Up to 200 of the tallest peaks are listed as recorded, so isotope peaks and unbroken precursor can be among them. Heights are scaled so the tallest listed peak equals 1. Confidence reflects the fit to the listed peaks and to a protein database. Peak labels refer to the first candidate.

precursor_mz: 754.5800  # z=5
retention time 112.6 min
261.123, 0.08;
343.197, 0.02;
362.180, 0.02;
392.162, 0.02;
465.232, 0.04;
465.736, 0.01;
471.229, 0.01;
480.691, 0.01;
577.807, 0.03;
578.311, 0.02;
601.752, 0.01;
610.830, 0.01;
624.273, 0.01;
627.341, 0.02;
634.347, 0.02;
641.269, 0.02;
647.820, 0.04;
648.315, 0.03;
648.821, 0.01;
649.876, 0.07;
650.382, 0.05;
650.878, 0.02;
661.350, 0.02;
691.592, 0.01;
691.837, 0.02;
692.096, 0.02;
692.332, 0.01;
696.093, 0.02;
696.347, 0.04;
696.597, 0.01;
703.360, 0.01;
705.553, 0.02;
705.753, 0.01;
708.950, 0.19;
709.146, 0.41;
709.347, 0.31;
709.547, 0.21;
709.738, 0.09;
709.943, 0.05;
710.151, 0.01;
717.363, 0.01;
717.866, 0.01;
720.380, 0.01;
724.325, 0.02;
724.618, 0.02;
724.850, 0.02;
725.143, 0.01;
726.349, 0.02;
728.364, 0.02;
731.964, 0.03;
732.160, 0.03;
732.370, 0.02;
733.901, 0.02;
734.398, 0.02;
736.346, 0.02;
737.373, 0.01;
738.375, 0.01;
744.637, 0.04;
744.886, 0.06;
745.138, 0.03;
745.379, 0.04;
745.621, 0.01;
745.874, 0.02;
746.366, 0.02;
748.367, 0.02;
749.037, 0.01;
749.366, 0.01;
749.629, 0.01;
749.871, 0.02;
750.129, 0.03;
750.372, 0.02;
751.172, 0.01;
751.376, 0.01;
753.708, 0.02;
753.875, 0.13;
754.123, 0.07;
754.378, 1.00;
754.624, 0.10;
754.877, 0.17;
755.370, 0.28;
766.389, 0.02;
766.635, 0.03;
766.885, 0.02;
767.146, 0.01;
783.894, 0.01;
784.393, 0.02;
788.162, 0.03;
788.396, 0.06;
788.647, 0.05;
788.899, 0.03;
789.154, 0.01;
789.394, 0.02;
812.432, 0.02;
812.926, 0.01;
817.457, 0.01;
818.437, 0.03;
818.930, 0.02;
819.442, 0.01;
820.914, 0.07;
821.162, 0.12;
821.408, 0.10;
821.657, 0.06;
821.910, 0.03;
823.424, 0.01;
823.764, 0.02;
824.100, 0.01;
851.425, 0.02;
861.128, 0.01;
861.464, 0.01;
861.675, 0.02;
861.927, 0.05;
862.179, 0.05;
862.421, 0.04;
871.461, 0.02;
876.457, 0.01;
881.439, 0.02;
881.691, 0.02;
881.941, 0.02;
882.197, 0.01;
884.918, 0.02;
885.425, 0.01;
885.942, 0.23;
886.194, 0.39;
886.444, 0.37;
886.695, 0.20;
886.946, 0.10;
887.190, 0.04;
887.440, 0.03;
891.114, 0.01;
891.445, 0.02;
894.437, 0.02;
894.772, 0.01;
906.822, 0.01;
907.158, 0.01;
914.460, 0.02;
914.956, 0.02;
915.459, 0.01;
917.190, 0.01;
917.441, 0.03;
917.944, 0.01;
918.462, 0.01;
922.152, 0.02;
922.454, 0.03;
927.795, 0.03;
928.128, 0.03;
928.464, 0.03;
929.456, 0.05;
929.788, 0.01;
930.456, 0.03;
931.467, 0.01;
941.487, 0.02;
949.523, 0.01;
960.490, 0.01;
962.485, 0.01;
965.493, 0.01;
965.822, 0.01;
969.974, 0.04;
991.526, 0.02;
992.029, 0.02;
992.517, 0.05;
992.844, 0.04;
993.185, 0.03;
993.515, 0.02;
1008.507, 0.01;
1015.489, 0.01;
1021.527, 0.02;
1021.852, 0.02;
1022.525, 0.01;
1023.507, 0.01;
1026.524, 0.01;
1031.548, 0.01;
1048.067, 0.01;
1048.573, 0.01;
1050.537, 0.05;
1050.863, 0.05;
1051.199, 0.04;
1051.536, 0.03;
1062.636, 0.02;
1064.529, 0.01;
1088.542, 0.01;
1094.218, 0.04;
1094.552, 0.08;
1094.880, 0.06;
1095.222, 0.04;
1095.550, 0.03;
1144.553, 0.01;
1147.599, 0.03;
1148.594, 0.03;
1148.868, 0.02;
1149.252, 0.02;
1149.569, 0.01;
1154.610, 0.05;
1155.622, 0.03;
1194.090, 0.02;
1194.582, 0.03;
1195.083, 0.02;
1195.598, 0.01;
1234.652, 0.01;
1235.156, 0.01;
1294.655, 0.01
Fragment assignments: y6 at 703.360, y8 +PE at 929.456, y8^2 at 465.232, y10 +PK at 1154.610, y10^2 at 577.807, y11^2 +V at 627.341, y14^2 +EQI at 812.432, y17^2 +TEK at 991.526, y17^3 at 661.350, y18^2 +L at 1048.067, y21^2 +EMI at 1234.652, y21^3 at 823.424, y22^3 +I at 861.128, y23^3 +H at 906.822, y25^3 +PC(+57.02) at 992.517, y26^3 +S at 1021.527, y27^3 +S at 1050.537, y28^3 +M at 1094.218, y30^5 +PY at 708.950, y31^5 +N(+0.98) at 731.964, b4-H2O at 471.229, parent-NH3^5 at 751.172, y8^2+i at 465.736, y10^2+i at 578.311, y30^5+i at 709.146, y30^5+2i at 709.347, y30^5+3i at 709.547, y31^5+i at 732.160, parent-NH3^5+i at 751.376, y21^3+i at 823.764, y21^3+2i at 824.100, y22^3+i at 861.464, y23^3+i at 907.158, y8+i at 930.456, y8+2i at 931.467, y17^2+i at 992.029, y25^3+i at 992.844, y25^3+2i at 993.185, y25^3+3i at 993.515, y18^2+i at 1048.573, y27^3+i at 1050.863, y27^3+2i at 1051.199, y27^3+3i at 1051.536, y28^3+i at 1094.552, y28^3+2i at 1094.880, y28^3+3i at 1095.222, y10+i at 1155.622, y21^2+i at 1235.156
Peptide matches:
* IN(+0.98)PYMSSPC(+57.02)HIEMILTEKEQIVPKPEEEVAQK (confidence 50%)
* INPYMSSPC(+57.02)HIEMILTEKEQIVPKPEEEVAQK as its M+1 isotope (confidence 40%)
A deamidated peptide is hard to tell from a heavier isotope of the unmodified one.
From protein: Large ribosomal subunit protein uL22 (RPL17, P18621) | Residues: 136-167 | Measured neutral mass: 3767.864 Da

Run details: Species: Homo sapiens. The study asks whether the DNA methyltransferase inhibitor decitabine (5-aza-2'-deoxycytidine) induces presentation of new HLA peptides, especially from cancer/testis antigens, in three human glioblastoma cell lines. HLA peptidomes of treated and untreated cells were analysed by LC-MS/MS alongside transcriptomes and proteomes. Conditions of this sample: material: glioblastoma cell line cells. The fragmentation method was HCD.